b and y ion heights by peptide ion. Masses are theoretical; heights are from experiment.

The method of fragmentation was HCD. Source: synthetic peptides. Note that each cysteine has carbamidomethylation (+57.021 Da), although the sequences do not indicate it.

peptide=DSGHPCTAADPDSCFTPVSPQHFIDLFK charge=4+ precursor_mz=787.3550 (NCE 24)
mz 147.113 abund 4 [y1+]
mz 203.066 abund 2 [b2+]
mz 294.181 abund 4 [y2+]
mz 378.142 abund 1 [b7++]
mz 397.147 abund 8 [b4+]
mz 407.265 abund 7 [y3+]
mz 413.661 abund 10 [b8++]
mz 449.180 abund 8 [b9++]
mz 460.255 abund 1 [y7++]
mz 476.594 abund 4 [y12+++]
mz 494.199 abund 1 [b5+]
mz 506.693 abund 19 [b10++]
mz 510.277 abund 4 [y13+++]
mz 522.292 abund 3 [y4+]
mz 555.219 abund 4 [b11++]
mz 572.811 abund 10 [y9++]
mz 612.643 abund 4 [y15+++]
mz 612.733 abund 7 [b12++]
mz 616.327 abund 10 [y10++]
mz 635.376 abund 2 [y5+]
mz 641.654 abund 3 [y16+++]
mz 654.230 abund 4 [b6+]
mz 656.249 abund 12 [b13++]
mz 665.861 abund 2 [y11++]
mz 712.347 abund 86 [y18+++]
mz 714.388 abund 95 [y12++]
mz 736.264 abund 5 [b14++]
mz 750.689 abund 11 [y19+++]
mz 755.278 abund 6 [b7+]
mz 764.912 abund 60 [y13++]
mz 809.798 abund 4 [b15++]
mz 826.315 abund 15 [b8+]
mz 838.446 abund 39 [y14++]
mz 860.322 abund 10 [b16++]
mz 897.352 abund 23 [b9+]
mz 918.461 abund 21 [y15++]
mz 961.977 abund 25 [y16++]
mz 1012.379 abund 100 [b10+]
mz 1019.491 abund 11 [y17++]
mz 1068.017 abund 25 [y18++]
mz 1125.530 abund 8 [y19++]
mz 1144.615 abund 9 [y9+]
mz 1161.049 abund 2 [y20++]
mz 1224.459 abund 10 [b12+]
mz 1231.647 abund 6 [y10+]
mz 1311.491 abund 4 [b13+]
mz 1427.768 abund 4 [y12+]
mz 1471.521 abund 2 [b14+]

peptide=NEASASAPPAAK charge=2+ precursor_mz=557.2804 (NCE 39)
mz 147.113 abund 14 [y1+]
mz 218.150 abund 7 [y2+]
mz 244.093 abund 39 [b2+]
mz 315.130 abund 19 [b3+]
mz 386.240 abund 15 [y4+]
mz 483.293 abund 100 [y5+]
mz 554.330 abund 13 [y6+]
mz 641.362 abund 14 [y7+]
mz 712.399 abund 10 [y8+]
mz 799.431 abund 17 [y9+]
mz 870.468 abund 14 [y10+]

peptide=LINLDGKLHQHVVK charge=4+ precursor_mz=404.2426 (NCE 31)
mz 147.113 abund 83 [y1+]
mz 173.128 abund 11 [y3++]
mz 227.175 abund 19 [b2+]
mz 246.181 abund 43 [y2+]
mz 341.218 abund 8 [b3+]
mz 345.250 abund 7 [y3+]
mz 349.214 abund 9 [y9+++]
mz 374.217 abund 12 [y6++]
mz 430.759 abund 19 [y7++]
mz 482.309 abund 19 [y4+]
mz 523.317 abund 42 [y9++]
mz 580.830 abund 100 [y10++]
mz 610.367 abund 16 [y5+]
mz 637.372 abund 45 [y11++]
mz 694.394 abund 47 [y12++]
mz 747.426 abund 27 [y6+]
mz 860.510 abund 18 [y7+]

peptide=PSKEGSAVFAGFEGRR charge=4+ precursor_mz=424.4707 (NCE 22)
mz 157.097 abund 1 [b3++]
mz 175.119 abund 1 [y1+]
mz 185.092 abund 1 [b2+]
mz 194.624 abund 5 [y3++]
mz 221.618 abund 1 [b4++]
mz 250.129 abund 1 [b5++]
mz 259.146 abund 1 [y4++]
mz 264.809 abund 1 [y7+++]
mz 293.645 abund 2 [b6++]
mz 313.187 abund 2 [b3+]
mz 313.831 abund 11 [y8+++]
mz 329.164 abund 6 [b7++]
mz 332.680 abund 1 [y5++]
mz 346.854 abund 4 [y9+++]
mz 361.191 abund 15 [y6++]
mz 370.533 abund 1 [y10+++]
mz 378.698 abund 14 [b8++]
mz 388.242 abund 1 [y3+]
mz 396.709 abund 38 [y7++]
mz 442.230 abund 1 [b4+]
mz 452.232 abund 2 [b9++]
mz 470.243 abund 100 [y8++]
mz 487.751 abund 1 [b10++]
mz 499.251 abund 2 [b5+]
mz 504.264 abund 4 [y14+++]
mz 516.261 abund 1 [b11++]
mz 519.778 abund 21 [y9++]
mz 533.274 abund 26 [y15+++]
mz 555.296 abund 6 [y10++]
mz 586.283 abund 1 [b6+]
mz 598.812 abund 1 [y11++]
mz 627.323 abund 2 [y12++]
mz 654.317 abund 1 [b13++]
mz 657.320 abund 8 [b7+]
mz 691.844 abund 5 [y13++]
mz 756.389 abund 4 [b8+]

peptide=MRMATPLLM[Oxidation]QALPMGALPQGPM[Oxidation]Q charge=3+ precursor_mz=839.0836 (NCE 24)
mz 147.076 abund 72 [y1+]
mz 391.165 abund 12 [y3+]
mz 448.186 abund 16 [y4+]
mz 531.269 abund 11 [b9++]
mz 591.274 abund 12 [b5+]
mz 595.298 abund 31 [b10++]
mz 630.817 abund 81 [b11++]
mz 673.297 abund 55 [y6+]
mz 687.359 abund 38 [b12++]
mz 786.381 abund 10 [y7+]
mz 801.405 abund 11 [b14++]
mz 801.411 abund 11 [b7+]
mz 829.916 abund 19 [b15++]
mz 865.435 abund 18 [b16++]
mz 914.495 abund 20 [b8+]
mz 921.977 abund 12 [b17++]
mz 1063.043 abund 12 [b20++]
mz 1142.533 abund 100 [y11+]
mz 1185.087 abund 11 [b22++]
mz 1189.589 abund 9 [b10+]
mz 1373.710 abund 36 [b12+]

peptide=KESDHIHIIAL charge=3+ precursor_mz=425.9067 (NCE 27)
mz 132.102 abund 64 [y1+]
mz 203.139 abund 34 [y2+]
mz 424.206 abund 85 [b7++]
mz 480.749 abund 100 [b8++]
mz 537.291 abund 29 [b9++]
mz 572.809 abund 35 [b10++]
mz 597.263 abund 4 [b5+]
mz 710.347 abund 8 [b6+]
mz 847.406 abund 14 [b7+]
mz 960.490 abund 7 [b8+]

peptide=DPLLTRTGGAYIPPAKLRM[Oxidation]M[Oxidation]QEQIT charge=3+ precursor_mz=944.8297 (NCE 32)
mz 120.066 abund 10 [y1+]
mz 213.087 abund 9 [b2+]
mz 233.150 abund 17 [y2+]
mz 326.171 abund 27 [b3+]
mz 361.208 abund 2 [y3+]
mz 439.255 abund 9 [b4+]
mz 456.251 abund 6 [b9++]
mz 491.769 abund 39 [b10++]
mz 573.301 abund 38 [b11++]
mz 629.843 abund 13 [b12++]
mz 655.334 abund 3 [y10++]
mz 678.370 abund 4 [b13++]
mz 739.379 abund 9 [y12++]
mz 787.905 abund 84 [y13++]
mz 982.532 abund 63 [b10+]
mz 1145.595 abund 100 [b11+]
mz 1236.641 abund 6 [b22++]
mz 1258.679 abund 92 [b12+]
mz 1300.670 abund 4 [b23++]
mz 1574.803 abund 3 [y13+]

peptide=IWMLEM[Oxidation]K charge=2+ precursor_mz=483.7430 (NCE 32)
mz 147.113 abund 6 [y1+]
mz 294.148 abund 46 [y2+]
mz 300.171 abund 51 [b2+]
mz 334.161 abund 1 [y5++]
mz 423.191 abund 19 [y3+]
mz 427.201 abund 4 [y6++]
mz 431.211 abund 7 [b3+]
mz 536.275 abund 39 [y4+]
mz 544.295 abund 1 [b4+]
mz 667.315 abund 100 [y5+]
mz 853.395 abund 36 [y6+]